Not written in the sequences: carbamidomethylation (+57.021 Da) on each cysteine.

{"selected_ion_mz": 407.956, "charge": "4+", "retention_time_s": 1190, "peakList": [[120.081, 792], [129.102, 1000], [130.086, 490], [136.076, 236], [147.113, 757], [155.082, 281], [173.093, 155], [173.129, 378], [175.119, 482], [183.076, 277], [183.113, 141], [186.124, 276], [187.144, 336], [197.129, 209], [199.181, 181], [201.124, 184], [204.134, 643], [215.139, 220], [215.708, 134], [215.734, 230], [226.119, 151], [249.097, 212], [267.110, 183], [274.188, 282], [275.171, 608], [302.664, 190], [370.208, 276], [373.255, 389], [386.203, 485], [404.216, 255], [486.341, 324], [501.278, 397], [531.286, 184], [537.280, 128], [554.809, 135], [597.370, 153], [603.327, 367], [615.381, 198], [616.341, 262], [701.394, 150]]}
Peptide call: EHGKDVQFGNIEAGK
Confidence: 0.90
Elemental formula: C70H109N21O24 | Theoretical neutral mass: 1627.7954 Da | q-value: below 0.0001 | Neutral mass: 1627.795 Da
Assignments:
y1-H2O	129.102
imm F	120.081
y1	147.113
y2	204.134
y3	275.171
y1-NH3	130.086
y4-H2O	386.203
y2-H2O	186.124
y4	404.216
b2-H2O	249.097
b2	267.110

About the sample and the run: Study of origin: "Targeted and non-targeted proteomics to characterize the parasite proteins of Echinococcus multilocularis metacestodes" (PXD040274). Organism of origin: Echinococcus multilocularis. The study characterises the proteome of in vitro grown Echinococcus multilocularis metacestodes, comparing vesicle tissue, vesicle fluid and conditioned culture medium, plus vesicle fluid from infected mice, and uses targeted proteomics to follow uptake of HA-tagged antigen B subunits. Recorded for this sample: material: metacestode vesicle tissue; method: nanoLC C18, Q Exactive, data-dependent label-free. For digestion, trypsin was used. Fragmentation = HCD.